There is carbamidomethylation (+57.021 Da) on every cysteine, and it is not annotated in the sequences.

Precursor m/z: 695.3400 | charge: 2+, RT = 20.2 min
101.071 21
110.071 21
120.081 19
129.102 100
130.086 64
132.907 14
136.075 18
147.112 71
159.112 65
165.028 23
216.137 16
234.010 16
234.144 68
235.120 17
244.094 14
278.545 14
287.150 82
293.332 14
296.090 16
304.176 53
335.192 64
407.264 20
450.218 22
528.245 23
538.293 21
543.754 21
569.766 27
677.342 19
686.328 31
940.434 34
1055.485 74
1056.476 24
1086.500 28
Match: FRPHSLSDDTSK
Probability correct: 99%
Also possible: none close
Mods: none | Monoisotopic mass: 1388.6684 Da | Precursor mass error: -2.2 ppm | Cleavages seen: 5 of 11 | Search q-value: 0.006 | Precursor neutral mass: 1388.665 Da | Order taken from the database: F1-R2, P3-D8
What each peak is:
101.071 21 ?
110.071 21 imm. H
120.081 19 imm. F
129.102 100 y1-H2O
130.086 64 y1-NH3
132.907 14 ?
136.075 18 ?
147.112 71 y1
159.112 65 ?
165.028 23 ?
216.137 16 y2-H2O
234.010 16 ?
234.144 68 y2
235.120 17 internal PH
244.094 14 ?
278.545 14 ?
287.150 82 b2-NH3
293.332 14 ?
296.090 16 ?
304.176 53 b2
335.192 64 y3
407.264 20 ?
450.218 22 y4
528.245 23 b9²⁺
538.293 21 ?
543.754 21 y10²⁺
569.766 27 b10-H2O²⁺
677.342 19 ?
686.328 31 precursor-H2O²⁺
940.434 34 ?
1055.485 74 b9
1056.476 24 ?
1086.500 28 y10

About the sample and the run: Digestion protease: trypsin. Mass spectrometer Q Exactive, fragmentation HCD.